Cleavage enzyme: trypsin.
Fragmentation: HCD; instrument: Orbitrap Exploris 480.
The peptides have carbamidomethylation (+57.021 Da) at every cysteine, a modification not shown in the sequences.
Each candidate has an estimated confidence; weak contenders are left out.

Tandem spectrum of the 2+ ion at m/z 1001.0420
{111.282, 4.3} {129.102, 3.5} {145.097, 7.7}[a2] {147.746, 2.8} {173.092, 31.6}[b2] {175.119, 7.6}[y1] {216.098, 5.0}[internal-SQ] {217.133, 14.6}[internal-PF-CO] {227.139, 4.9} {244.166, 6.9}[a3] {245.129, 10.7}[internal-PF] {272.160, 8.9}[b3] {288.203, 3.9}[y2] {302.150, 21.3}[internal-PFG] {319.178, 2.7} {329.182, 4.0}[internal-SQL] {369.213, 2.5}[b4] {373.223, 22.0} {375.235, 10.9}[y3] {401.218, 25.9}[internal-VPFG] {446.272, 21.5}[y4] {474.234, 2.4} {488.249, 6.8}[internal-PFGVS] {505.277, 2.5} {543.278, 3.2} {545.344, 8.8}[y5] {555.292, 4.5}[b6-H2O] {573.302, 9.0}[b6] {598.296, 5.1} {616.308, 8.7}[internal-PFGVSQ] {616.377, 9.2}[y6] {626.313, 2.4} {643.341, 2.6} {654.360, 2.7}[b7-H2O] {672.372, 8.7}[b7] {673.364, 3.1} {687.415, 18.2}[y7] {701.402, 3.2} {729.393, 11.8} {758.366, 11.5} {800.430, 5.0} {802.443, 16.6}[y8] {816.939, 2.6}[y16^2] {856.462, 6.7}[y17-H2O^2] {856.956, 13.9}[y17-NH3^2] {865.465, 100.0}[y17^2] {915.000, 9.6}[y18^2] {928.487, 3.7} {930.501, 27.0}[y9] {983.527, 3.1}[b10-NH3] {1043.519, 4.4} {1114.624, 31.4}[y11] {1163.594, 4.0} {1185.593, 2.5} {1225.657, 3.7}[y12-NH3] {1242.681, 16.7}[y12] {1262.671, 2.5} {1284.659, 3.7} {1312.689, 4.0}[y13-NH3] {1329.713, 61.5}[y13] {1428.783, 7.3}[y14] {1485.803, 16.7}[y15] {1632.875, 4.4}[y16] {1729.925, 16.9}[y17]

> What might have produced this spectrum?
TAVPFGVSQLAQDAAVASLR
Confidence: firm

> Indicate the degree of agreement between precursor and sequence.
The expected m/z is 1001.0418, making the error +0.2 ppm.

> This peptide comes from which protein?
Aromatic amino acid aminotransferase (pat, D6BBY2, Streptomyces albidoflavus), residues 249 to 268; it is shared, with other genes numbering 1.

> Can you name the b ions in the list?
b2, b3, b4, b6 and b7.